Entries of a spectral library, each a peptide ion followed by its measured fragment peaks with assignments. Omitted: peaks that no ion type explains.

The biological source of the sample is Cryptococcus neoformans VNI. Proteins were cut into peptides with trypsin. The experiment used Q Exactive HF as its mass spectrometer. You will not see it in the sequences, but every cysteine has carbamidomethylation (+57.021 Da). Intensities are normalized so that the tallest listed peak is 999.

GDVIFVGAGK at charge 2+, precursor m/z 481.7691
(72.08, 999) (V immonium)
(84.08, 66) (K-NH3 immonium)
(86.10, 777) (L/I immonium)
(88.04, 25) (D immonium)
(101.07, 95) (int(GA-CO))
(120.08, 263) (F immonium)
(129.07, 43) (int(GA))
(129.10, 162) (y1-H2O)
(130.09, 33) (y1-NH3)
(145.06, 31) (a2)
(147.11, 109) (y1)
(173.06, 79) (b2)
(185.16, 163) (int(VI-CO))
(187.11, 57) (y2-NH3)
(204.13, 45) (y2)
(213.16, 78) (int(VI))
(219.15, 78) (int(FV-CO))
(233.16, 41) (int(IF-CO))
(244.13, 69) (a3)
(247.14, 32) (int(FV))
(261.16, 38) (int(IF))
(272.12, 307) (b3)
(275.17, 29) (y3)
(332.19, 144) (y4)
(357.21, 29) (a4)
(385.21, 33) (b4)
(431.26, 116) (y5)
(578.33, 433) (y6)
(691.41, 196) (y7)
Match confidence: 0.99

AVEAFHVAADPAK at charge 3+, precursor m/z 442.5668
(70.07, 135) (P immonium)
(72.08, 642) (V immonium)
(84.04, 21) (E-H2O immonium)
(84.08, 62) (K-NH3 immonium)
(88.04, 68) (D immonium)
(102.06, 32) (E immonium)
(110.07, 60) (H immonium)
(120.08, 117) (F immonium)
(129.10, 119) (y1-H2O)
(130.09, 45) (y1-NH3)
(143.12, 999) (a2)
(147.11, 145) (y1)
(169.10, 24) (int(PA))
(171.11, 355) (b2)
(173.09, 21) (int(EA-CO))
(201.09, 22) (int(EA))
(201.12, 30) (y2-NH3)
(218.15, 33) (y2)
(285.13, 24) (int(FH))
(297.19, 18) (y3-H2O)
(300.16, 24) (b3)
(315.20, 486) (y3)
(356.17, 22) (int(AFH))
(404.72, 39) (y8^2)
(485.22, 43) (int(EAFH))
(513.77, 27) (y10^2)
(569.29, 60) (y11-H2O^2)
(572.30, 96) (y6)
(578.29, 131) (y11^2)
(671.37, 56) (y7)
Match confidence: 0.99